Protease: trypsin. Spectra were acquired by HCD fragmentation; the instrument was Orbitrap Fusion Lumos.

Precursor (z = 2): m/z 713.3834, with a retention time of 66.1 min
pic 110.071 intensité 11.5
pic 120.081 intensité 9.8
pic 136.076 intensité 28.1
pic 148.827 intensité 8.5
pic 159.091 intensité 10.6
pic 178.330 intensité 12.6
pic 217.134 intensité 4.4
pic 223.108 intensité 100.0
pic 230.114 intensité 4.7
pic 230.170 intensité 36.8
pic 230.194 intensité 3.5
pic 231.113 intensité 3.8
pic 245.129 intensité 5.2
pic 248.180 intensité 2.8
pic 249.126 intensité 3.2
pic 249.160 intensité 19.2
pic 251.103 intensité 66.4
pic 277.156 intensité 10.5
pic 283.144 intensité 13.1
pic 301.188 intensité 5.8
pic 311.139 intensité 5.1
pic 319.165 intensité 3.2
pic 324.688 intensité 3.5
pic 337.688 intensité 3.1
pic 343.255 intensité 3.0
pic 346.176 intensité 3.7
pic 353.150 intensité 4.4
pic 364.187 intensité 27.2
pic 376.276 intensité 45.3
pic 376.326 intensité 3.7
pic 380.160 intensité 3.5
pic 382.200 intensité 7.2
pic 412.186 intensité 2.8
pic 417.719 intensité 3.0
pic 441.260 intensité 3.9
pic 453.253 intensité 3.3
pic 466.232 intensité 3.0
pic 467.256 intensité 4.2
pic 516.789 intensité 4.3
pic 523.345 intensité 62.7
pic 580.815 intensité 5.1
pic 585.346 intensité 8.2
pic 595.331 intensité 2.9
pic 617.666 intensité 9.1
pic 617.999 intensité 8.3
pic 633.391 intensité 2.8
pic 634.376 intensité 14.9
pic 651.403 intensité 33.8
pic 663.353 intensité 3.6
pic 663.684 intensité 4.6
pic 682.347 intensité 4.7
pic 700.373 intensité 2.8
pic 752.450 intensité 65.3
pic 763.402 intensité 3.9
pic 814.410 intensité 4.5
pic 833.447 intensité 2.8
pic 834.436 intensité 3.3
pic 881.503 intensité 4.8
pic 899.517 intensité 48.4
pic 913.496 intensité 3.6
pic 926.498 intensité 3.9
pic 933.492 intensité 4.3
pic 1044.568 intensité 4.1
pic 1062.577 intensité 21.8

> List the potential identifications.
SYLYFTQFK[TMT6plex] [very strong]

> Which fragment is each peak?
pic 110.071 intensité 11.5 [?]
pic 120.081 intensité 9.8 [imm(F)]
pic 136.076 intensité 28.1 [imm(Y)]
pic 148.827 intensité 8.5 [?]
pic 159.091 intensité 10.6 [?]
pic 178.330 intensité 12.6 [?]
pic 217.134 intensité 4.4 [?]
pic 223.108 intensité 100.0 [a2]
pic 230.114 intensité 4.7 [internal TQ]
pic 230.170 intensité 36.8 [intact tag]
pic 230.194 intensité 3.5 [?]
pic 231.113 intensité 3.8 [internal FT-H2O]
pic 245.129 intensité 5.2 [?]
pic 248.180 intensité 2.8 [?]
pic 249.126 intensité 3.2 [internal FT]
pic 249.160 intensité 19.2 [internal YL-CO]
pic 251.103 intensité 66.4 [b2]
pic 277.156 intensité 10.5 [internal YL]
pic 283.144 intensité 13.1 [internal YF-CO]
pic 301.188 intensité 5.8 [?]
pic 311.139 intensité 5.1 [internal YF]
pic 319.165 intensité 3.2 [?]
pic 324.688 intensité 3.5 [?]
pic 337.688 intensité 3.1 [?]
pic 343.255 intensité 3.0 [?]
pic 346.176 intensité 3.7 [b3-H2O]
pic 353.150 intensité 4.4 [?]
pic 364.187 intensité 27.2 [b3]
pic 376.276 intensité 45.3 [y1]
pic 376.326 intensité 3.7 [?]
pic 380.160 intensité 3.5 [?]
pic 382.200 intensité 7.2 [?]
pic 412.186 intensité 2.8 [internal YFT]
pic 417.719 intensité 3.0 [?]
pic 441.260 intensité 3.9 [y5-H2O++]
pic 453.253 intensité 3.3 [?]
pic 466.232 intensité 3.0 [?]
pic 467.256 intensité 4.2 [?]
pic 516.789 intensité 4.3 [?]
pic 523.345 intensité 62.7 [y2]
pic 580.815 intensité 5.1 [?]
pic 585.346 intensité 8.2 [?]
pic 595.331 intensité 2.9 [?]
pic 617.666 intensité 9.1 [?]
pic 617.999 intensité 8.3 [?]
pic 633.391 intensité 2.8 [y3-H2O]
pic 634.376 intensité 14.9 [y3-NH3]
pic 651.403 intensité 33.8 [y3]
pic 663.353 intensité 3.6 [?]
pic 663.684 intensité 4.6 [?]
pic 682.347 intensité 4.7 [?]
pic 700.373 intensité 2.8 [?]
pic 752.450 intensité 65.3 [y4]
pic 763.402 intensité 3.9 [?]
pic 814.410 intensité 4.5 [?]
pic 833.447 intensité 2.8 [?]
pic 834.436 intensité 3.3 [?]
pic 881.503 intensité 4.8 [y5-H2O]
pic 899.517 intensité 48.4 [y5]
pic 913.496 intensité 3.6 [?]
pic 926.498 intensité 3.9 [?]
pic 933.492 intensité 4.3 [?]
pic 1044.568 intensité 4.1 [y6-H2O]
pic 1062.577 intensité 21.8 [y6]

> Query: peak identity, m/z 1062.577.
The ion at m/z 1062.577 is y6, corresponding to the last 6 residues (YFTQFK), charge 1+.

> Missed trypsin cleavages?
No missed sites.